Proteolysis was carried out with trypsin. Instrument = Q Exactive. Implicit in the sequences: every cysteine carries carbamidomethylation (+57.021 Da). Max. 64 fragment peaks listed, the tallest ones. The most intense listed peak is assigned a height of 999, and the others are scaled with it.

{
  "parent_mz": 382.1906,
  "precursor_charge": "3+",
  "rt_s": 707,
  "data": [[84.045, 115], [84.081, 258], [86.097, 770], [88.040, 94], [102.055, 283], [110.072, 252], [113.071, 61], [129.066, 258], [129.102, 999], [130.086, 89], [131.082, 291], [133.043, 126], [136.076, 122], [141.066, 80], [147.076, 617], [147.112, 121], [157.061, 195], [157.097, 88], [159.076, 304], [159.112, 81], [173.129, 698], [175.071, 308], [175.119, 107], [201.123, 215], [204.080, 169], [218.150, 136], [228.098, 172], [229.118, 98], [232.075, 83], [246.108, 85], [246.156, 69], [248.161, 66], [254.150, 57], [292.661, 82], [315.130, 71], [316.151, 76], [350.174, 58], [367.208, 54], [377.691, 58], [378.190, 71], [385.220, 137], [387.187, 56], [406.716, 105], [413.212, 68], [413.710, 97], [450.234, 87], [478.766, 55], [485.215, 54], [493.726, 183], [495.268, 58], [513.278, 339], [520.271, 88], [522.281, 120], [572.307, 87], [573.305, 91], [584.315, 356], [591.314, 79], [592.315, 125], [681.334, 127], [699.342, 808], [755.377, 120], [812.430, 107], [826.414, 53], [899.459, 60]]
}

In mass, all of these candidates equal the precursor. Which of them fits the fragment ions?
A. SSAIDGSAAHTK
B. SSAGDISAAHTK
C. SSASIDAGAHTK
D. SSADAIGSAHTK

Best fit: C
b and y ions matched to peaks: 7 for A, 7 for B, 14 for C and 7 for D.

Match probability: 99%
Labelled peaks: 84.081 immonium K-NH3 | 86.097 immonium L/I | 88.040 immonium D | 110.072 immonium H | 129.066 int AG | 129.102 y1-H2O | 130.086 y1-NH3 | 131.082 int SA-CO | 141.066 int SA-H2O | 147.076 a2 | 147.112 y1 | 157.061 b2-H2O | 159.076 int SA | 173.129 int SI-CO | 175.071 b2 | 201.123 int SI | 228.098 b3-H2O | 229.118 int ID | 246.108 b3 | 248.161 y2 | 292.661 y6++ | 315.130 b4-H2O | 316.151 int SID | 350.174 y7++ | 367.208 y3-H2O | 385.220 y3 | 387.187 int ASID | 406.716 y8++ | 450.234 y9++ | 495.268 y5-H2O | 513.278 y5 | 584.315 y6 | 681.334 y7-H2O | 699.342 y7 | 812.430 y8 | 899.459 y9